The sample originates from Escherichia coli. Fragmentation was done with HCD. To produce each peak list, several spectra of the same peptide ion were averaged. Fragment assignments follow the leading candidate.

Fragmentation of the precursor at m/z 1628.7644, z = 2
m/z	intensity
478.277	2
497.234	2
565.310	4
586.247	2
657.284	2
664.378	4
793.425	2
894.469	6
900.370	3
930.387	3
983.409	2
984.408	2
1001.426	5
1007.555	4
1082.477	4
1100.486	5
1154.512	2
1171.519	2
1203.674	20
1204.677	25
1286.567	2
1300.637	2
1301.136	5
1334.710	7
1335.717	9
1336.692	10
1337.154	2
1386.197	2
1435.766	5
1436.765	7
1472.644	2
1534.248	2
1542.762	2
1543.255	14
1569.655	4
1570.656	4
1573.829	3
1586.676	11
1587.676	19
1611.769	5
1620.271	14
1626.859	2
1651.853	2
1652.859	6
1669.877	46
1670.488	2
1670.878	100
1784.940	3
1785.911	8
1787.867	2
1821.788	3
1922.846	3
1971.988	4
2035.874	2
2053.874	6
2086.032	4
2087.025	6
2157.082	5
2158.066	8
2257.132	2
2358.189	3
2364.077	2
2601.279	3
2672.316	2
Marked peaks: 478.277 y4+; 565.310 y5+; 664.378 y6+; 793.425 y7+; 894.469 y8+; 1007.555 y9+; 1203.674 y11+; 1334.710 y12+; 1435.766 y13+; 1669.877 y15+; 1784.940 y16+; 2086.032 y18+; 2157.082 y19+; 1300.637 y24++; 1542.762 y29++; 586.247 b6+; 657.284 b7+; 900.370 b10+; 1001.426 b11+; 1100.486 b12+; 1171.519 b13+; 1286.567 b14+; 1472.644 b15+; 1587.676 b16+; 1821.788 b18+; 1922.846 b19+; 2053.874 b20+; 1651.853 y15-H2O+; 1652.859 y15-NH3+; 1534.248 y29-NH3++; 983.409 b11-H2O+; 984.408 b11-NH3+; 1082.477 b12-H2O+; 1154.512 b13-NH3+; 1569.655 b16-H2O+; 1570.656 b16-NH3+; 2035.874 b20-H2O+; 1620.271 precursor-NH3++; 1204.677 y11+ isotope; 1301.136 y24++ isotope; 1335.717 y12+ isotope; 1436.765 y13+ isotope; 2087.025 y18+ isotope; 2158.066 y19+ isotope
Suggested sequence: GDGEQVAGGETVAN(deam)WDPHTMPVITEVSGFVR
Match probability: 99%
Mods: deamidation on N14
Formula: C141H214N38O49S
Share of listed intensity explained: 60%
Organism: Escherichia coli
Order not fixed by the main ion series: G1-D2, G3-V6, G8-E10, P17-H18, P21-V22, G28-R31